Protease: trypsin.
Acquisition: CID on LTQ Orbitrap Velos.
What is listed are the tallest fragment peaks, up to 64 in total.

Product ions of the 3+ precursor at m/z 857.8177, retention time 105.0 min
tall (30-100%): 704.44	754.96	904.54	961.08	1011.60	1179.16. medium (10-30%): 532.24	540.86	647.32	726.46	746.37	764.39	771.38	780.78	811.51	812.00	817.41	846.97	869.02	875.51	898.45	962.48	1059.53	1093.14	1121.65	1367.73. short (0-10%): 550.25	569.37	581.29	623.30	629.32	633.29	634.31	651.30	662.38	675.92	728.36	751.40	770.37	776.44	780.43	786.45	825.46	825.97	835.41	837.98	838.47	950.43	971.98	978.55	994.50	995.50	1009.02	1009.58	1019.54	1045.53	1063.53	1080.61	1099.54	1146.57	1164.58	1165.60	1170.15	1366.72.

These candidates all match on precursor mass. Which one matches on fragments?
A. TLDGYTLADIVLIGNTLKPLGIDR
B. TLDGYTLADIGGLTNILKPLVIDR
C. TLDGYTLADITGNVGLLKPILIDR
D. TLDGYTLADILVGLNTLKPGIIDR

It's C: TLDGYTLADITGNVGLLKPILIDR.

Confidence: confident
Peak assignments: [(532.24, "b5-H2O"), (540.86, "y9²⁺"), (550.25, "b5"), (569.37, "y10²⁺"), (623.30, "a6"), (633.29, "b6-H2O"), (651.30, "b6"), (675.92, "y12²⁺"), (704.44, "y13²⁺"), (726.46, "y6"), (746.37, "b7-H2O"), (754.96, "y14²⁺"), (764.39, "b7"), (811.51, "y15²⁺"), (812.00, "y15²⁺ iso1"), (817.41, "b8-H2O"), (835.41, "b8"), (869.02, "y16²⁺"), (904.54, "y17²⁺"), (950.43, "b9"), (961.08, "y18²⁺"), (1011.60, "y19²⁺"), (1045.53, "b10-H2O"), (1063.53, "b10"), (1093.14, "y20²⁺"), (1121.65, "y21²⁺"), (1146.57, "b11-H2O"), (1164.58, "b11"), (1170.15, "y22-H2O²⁺"), (1179.16, "y22²⁺")]